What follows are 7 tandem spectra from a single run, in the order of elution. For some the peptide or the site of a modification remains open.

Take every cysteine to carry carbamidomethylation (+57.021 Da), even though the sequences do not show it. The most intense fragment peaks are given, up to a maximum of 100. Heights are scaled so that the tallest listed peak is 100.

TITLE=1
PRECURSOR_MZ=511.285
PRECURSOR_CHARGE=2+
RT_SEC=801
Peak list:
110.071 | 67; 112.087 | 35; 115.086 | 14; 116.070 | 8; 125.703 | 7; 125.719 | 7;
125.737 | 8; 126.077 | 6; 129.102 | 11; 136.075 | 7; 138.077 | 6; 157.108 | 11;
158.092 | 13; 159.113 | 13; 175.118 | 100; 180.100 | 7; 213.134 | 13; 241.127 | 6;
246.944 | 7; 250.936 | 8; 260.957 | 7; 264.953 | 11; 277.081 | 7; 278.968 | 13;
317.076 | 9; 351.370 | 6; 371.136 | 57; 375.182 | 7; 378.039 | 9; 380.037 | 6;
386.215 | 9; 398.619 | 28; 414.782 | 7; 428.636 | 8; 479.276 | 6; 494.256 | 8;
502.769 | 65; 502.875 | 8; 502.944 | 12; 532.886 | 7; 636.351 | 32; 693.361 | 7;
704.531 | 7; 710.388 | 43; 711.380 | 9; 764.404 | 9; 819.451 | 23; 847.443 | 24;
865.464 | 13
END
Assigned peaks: 175.118 (y1) | 636.351 (y5) | 764.404 (y6) | 865.464 (y7) | 386.215 (b3) | 710.388 (b6) | 847.443 (b7) | 157.108 (y1-H2O) | 158.092 (y1-NH3) | 241.127 (b2-NH3) | 693.361 (b6-NH3) | 819.451 (a7) | 502.769 (precursor-NH3(2+)) | 110.071 (imm. H) | 112.087 (imm. R-NH3)
Best hit: RTQPLNHR
Match confidence: near certain
Elemental formula: C42H72N18O12; Matched intensity: 56%; Cleavages seen: 5 of 7

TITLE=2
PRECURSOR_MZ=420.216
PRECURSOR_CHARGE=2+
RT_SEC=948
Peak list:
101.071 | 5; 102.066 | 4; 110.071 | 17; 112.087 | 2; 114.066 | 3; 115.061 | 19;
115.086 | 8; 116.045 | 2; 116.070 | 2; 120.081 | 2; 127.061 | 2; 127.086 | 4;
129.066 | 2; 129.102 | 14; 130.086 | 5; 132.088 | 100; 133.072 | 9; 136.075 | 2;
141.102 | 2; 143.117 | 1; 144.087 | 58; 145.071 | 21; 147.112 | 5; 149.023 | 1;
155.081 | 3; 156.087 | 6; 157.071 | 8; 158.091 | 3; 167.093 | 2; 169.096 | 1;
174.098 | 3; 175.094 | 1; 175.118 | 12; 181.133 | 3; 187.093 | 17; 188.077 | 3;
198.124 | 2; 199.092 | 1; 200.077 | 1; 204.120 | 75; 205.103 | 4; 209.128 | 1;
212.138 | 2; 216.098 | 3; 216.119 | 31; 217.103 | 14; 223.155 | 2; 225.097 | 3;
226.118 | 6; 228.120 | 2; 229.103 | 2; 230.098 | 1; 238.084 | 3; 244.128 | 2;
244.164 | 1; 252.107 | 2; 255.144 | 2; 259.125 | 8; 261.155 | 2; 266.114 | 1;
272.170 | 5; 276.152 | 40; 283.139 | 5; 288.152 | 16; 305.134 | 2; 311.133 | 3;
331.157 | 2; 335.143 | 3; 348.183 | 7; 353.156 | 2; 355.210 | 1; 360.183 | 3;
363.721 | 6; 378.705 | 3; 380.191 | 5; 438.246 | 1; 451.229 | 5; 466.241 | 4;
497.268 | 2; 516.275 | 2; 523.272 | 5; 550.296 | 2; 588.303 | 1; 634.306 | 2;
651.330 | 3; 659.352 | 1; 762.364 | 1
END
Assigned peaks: 147.112 (y1) | 276.152 (y2) | 283.139 (b3) | 380.191 (b4) | 129.102 (y1-H2O) | 130.086 (y1-NH3) | 259.125 (y2-NH3) | 266.114 (b3-NH3) | 101.071 (a1) | 158.091 (a2) | 255.144 (a3)
Best hit: QGPPPSEK
Match confidence: toss-up

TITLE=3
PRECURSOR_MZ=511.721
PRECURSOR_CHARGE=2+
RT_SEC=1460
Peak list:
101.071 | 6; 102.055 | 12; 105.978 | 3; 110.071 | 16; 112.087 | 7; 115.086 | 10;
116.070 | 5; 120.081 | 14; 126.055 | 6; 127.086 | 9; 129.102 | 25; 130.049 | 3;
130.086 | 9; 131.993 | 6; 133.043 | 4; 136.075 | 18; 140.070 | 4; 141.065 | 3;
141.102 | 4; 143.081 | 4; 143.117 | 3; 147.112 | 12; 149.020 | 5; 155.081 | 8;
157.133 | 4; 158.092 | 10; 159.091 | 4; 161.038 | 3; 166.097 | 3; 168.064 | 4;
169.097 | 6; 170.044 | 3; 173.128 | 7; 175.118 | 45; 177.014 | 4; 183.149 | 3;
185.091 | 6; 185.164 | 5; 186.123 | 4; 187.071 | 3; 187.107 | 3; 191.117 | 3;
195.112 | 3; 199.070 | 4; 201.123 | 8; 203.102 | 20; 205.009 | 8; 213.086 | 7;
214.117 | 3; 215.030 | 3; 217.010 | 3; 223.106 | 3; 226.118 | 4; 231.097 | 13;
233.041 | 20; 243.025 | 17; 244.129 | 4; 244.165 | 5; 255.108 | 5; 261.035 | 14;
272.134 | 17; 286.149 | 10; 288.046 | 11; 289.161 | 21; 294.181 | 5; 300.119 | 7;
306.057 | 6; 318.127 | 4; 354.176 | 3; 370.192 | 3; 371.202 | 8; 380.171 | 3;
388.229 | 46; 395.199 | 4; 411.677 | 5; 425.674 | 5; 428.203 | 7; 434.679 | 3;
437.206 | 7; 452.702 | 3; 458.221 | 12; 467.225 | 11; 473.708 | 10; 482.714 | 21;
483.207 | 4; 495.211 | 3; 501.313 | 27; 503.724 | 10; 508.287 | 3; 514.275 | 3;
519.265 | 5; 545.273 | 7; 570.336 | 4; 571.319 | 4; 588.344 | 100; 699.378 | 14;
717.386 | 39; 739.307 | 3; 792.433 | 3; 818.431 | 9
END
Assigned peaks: none
Best hit: unknown

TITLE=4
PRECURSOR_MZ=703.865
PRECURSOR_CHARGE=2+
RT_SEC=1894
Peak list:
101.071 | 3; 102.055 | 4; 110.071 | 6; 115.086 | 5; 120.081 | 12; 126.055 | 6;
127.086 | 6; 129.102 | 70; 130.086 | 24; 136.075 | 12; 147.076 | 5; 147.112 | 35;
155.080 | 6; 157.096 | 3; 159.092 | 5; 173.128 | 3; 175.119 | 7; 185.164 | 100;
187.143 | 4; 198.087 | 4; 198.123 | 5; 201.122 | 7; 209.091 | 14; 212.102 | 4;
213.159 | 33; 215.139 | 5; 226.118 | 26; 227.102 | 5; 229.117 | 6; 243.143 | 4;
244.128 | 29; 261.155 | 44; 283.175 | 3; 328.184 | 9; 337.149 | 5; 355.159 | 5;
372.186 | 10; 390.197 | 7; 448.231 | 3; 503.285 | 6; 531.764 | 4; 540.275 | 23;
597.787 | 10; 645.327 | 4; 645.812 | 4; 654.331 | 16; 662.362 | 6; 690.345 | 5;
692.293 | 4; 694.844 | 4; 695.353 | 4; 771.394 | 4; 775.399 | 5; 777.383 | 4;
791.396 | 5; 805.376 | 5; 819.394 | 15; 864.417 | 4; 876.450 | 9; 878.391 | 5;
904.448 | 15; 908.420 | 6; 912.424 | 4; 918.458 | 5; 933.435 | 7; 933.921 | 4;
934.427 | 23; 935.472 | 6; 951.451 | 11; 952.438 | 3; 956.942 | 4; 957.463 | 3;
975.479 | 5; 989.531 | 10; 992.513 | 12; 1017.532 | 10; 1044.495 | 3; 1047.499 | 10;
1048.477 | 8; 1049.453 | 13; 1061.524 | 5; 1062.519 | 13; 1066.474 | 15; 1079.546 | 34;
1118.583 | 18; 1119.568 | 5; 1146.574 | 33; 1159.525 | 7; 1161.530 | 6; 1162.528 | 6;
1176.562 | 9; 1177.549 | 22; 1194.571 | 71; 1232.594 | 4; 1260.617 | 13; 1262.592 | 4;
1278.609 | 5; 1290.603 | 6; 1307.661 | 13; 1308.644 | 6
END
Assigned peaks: 147.112 (y1) | 261.155 (y2) | 390.197 (y3) | 503.285 (y4) | 992.513 (y8) | 1079.546 (y9) | 540.275 (y9(2+)) | 1194.571 (y10) | 597.787 (y10(2+)) | 1307.661 (y11) | 654.331 (y11(2+)) | 213.159 (b2) | 328.184 (b3) | 775.399 (b7) | 904.448 (b8) | 1017.532 (b9) | 1146.574 (b10) | 1260.617 (b11) | 129.102 (y1-H2O) | 130.086 (y1-NH3) | 243.143 (y2-H2O) | 244.128 (y2-NH3) | 372.186 (y3-H2O) | 771.394 (y6-NH3) | 918.458 (y7-NH3) | 975.479 (y8-NH3) | 1061.524 (y9-H2O) | 1062.519 (y9-NH3) | 531.764 (y9-NH3(2+)) | 1176.562 (y10-H2O) | 1177.549 (y10-NH3) | 645.327 (y11-H2O(2+)) | 645.812 (y11-NH3(2+)) | 185.164 (a2) | 876.450 (a8) | 989.531 (a9) | 1118.583 (a10) | 695.353 (precursor-NH3(2+)) | 201.122 (internal-LD-CO) | 229.117 (internal-LD) | 448.231 (internal-SGFR) | 102.055 (imm. E) | 120.081 (imm. F)
Best hit: VLDSGFREIENK
Match confidence: near certain
Elemental formula: C61H99N17O21; Matched intensity: 67%; Cleavages seen: 9 of 11

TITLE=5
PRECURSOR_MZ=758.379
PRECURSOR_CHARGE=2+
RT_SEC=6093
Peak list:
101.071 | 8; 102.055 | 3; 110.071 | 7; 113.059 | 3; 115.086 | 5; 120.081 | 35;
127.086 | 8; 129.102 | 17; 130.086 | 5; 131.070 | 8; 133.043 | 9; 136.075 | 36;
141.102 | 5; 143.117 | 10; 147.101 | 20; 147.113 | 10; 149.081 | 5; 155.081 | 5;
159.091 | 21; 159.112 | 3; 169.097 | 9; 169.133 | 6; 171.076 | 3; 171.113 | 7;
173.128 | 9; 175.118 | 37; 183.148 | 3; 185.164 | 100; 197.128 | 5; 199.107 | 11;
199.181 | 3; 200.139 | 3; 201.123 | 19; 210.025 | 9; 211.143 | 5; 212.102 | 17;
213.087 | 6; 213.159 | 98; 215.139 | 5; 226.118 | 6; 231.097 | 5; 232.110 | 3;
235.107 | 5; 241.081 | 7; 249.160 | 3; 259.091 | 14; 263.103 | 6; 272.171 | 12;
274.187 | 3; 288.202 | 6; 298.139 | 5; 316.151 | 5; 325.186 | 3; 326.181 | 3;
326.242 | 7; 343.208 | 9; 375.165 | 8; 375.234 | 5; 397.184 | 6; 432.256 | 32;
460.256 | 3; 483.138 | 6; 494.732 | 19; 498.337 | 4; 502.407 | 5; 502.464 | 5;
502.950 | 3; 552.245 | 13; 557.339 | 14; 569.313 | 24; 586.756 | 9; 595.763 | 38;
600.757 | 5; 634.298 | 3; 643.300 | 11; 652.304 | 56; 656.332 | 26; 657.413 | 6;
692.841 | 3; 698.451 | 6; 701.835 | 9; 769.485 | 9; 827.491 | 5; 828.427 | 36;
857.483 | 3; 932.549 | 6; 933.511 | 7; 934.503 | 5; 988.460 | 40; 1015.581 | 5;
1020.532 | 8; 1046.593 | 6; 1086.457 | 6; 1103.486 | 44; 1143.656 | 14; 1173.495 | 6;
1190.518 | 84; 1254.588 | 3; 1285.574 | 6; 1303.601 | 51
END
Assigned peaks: 175.118 (y1) | 288.202 (y2) | 375.234 (y3) | 432.256 (y4) | 569.313 (y5) | 828.427 (y8) | 988.460 (y9) | 494.732 (y9(2+)) | 1103.486 (y10) | 552.245 (y10(2+)) | 1190.518 (y11) | 595.763 (y11(2+)) | 1303.601 (y12) | 652.304 (y12(2+)) | 701.835 (y13(2+)) | 213.159 (b2) | 326.242 (b3) | 1086.457 (y10-NH3) | 1173.495 (y11-NH3) | 586.756 (y11-H2O(2+)) | 643.300 (y12-H2O(2+)) | 185.164 (a2) | 173.128 (internal-LS-CO) | 201.123 (internal-LS) | 298.139 (internal-LSD-H2O) | 316.151 (internal-LSD) | 397.184 (internal-ATSH) | 110.071 (imm. H) | 133.043 (imm. C(cam))
Best hit: LVLSDCATSHGSLR
Match confidence: near certain
Elemental formula: C62H106N20O22S; Matched intensity: 59%; Cleavages seen: 11 of 13

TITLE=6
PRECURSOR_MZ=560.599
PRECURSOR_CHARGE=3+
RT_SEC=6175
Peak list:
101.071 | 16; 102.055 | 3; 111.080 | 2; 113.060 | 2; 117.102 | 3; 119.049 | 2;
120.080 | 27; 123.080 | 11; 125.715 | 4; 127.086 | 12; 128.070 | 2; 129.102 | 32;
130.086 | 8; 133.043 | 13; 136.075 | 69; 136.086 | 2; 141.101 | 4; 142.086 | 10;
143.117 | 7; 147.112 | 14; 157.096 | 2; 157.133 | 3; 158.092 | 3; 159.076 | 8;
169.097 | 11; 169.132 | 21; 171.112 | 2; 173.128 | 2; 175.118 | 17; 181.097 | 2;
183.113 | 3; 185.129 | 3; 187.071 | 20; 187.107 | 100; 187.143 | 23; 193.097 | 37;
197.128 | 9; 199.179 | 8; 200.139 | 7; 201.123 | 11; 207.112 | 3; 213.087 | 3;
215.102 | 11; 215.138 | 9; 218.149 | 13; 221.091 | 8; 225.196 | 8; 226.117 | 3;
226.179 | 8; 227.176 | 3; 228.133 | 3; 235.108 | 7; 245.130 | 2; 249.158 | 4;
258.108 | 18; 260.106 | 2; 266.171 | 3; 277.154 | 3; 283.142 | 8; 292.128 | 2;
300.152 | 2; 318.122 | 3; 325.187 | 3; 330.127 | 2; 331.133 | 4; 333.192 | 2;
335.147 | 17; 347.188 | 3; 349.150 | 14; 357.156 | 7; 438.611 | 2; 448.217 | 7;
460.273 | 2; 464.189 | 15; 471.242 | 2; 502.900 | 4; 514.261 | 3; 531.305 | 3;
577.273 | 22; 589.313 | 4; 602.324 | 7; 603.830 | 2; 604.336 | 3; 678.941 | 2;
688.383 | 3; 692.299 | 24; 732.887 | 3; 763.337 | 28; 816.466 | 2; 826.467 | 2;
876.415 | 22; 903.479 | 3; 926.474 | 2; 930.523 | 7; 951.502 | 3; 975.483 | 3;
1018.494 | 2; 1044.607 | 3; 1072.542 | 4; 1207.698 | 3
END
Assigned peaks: 175.118 (y1) | 335.147 (y2) | 464.189 (y3) | 577.273 (y4) | 692.299 (y5) | 763.337 (y6) | 876.415 (y7) | 975.483 (y8) | 1072.542 (y9) | 221.091 (b2) | 349.150 (b3) | 448.217 (b4) | 158.092 (y1-NH3) | 318.122 (y2-NH3) | 193.097 (a2) | 300.152 (internal-LAD) | 357.156 (internal-VCP) | 101.071 (imm. Q) | 102.055 (imm. E) | 133.043 (imm. C(cam)) | 136.075 (imm. Y)
Best hit: GYQVCPVLADIECR
Match confidence: near certain
Elemental formula: C71H114N20O23S2; Matched intensity: 37%; Cleavages seen: 12 of 13
Probable second peptide in the scan: DVDAAYLNKVELEAK [z=3] - 147.112 (y1) | 215.102 (b2) | 218.149 (y2) | 330.127 (b3) | 347.188 (y3) | 460.273 (y4) | 589.313 (y5) | 688.383 (y6) | 930.523 (y8)

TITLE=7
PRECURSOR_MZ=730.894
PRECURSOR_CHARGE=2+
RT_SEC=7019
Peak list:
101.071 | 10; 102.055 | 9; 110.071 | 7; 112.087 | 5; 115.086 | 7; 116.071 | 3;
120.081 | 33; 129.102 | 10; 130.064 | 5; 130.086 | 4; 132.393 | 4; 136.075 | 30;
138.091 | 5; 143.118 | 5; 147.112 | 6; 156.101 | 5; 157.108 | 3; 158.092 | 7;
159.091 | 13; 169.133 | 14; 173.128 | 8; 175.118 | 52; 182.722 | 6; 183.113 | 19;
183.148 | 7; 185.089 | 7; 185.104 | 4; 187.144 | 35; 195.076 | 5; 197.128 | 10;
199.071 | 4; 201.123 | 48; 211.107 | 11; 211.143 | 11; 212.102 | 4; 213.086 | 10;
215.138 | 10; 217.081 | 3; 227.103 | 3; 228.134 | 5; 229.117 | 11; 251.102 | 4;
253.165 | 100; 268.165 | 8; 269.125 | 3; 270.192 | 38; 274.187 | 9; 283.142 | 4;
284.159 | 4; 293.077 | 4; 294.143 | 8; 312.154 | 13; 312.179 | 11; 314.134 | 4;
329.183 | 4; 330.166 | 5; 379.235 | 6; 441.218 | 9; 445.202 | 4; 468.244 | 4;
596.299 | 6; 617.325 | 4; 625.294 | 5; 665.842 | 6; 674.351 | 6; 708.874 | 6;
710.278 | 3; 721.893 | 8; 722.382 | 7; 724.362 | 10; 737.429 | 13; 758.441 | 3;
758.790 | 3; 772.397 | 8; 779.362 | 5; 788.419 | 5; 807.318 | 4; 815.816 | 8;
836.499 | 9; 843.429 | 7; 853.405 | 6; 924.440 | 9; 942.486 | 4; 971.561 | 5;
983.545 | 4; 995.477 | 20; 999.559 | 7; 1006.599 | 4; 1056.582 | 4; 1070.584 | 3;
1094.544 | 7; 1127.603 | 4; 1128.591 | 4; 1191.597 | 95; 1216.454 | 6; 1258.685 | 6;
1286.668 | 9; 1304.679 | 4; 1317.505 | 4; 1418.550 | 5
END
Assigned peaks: 175.118 (y1) | 625.294 (y5) | 724.362 (y6) | 853.405 (y7) | 924.440 (y8) | 995.477 (y9) | 1094.544 (y10) | 1191.597 (y11) | 596.299 (y11(2+)) | 674.351 (y12(2+)) | 270.192 (b2) | 737.429 (b7) | 836.499 (b8) | 999.559 (b9) | 1056.582 (b10) | 1286.668 (b12) | 157.108 (y1-H2O) | 158.092 (y1-NH3) | 445.202 (y4-NH3) | 665.842 (y12-NH3(2+)) | 253.165 (b2-NH3) | 971.561 (a9) | 721.893 (precursor-H2O(2+)) | 722.382 (precursor-NH3(2+)) | 169.133 (internal-PV-CO) | 197.128 (internal-PV) | 201.123 (internal-EV-CO) | 211.107 (internal-EV-H2O) | 229.117 (internal-EV) | 268.165 (internal-PVA) | 468.244 (internal-PVAAE) | 102.055 (imm. E) | 112.087 (imm. R-NH3) | 136.075 (imm. Y)
Best hit: LRPVAAEVYGTER
Match confidence: near certain
Elemental formula: C64H105N19O20; Matched intensity: 56%; Cleavages seen: 11 of 12

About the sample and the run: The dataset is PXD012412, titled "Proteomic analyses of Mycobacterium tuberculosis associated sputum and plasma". Species listed for the study: Mycobacterium tuberculosis and Homo sapiens. Proteomic survey of sputum and blood plasma from people with active tuberculosis, latent tuberculosis and healthy individuals, aiming to find biomarkers that distinguish infection outcomes. Sample details: extract: FASP tryptic digest. Enzyme: trypsin. Mass spectrometer Q Exactive, fragmentation HCD.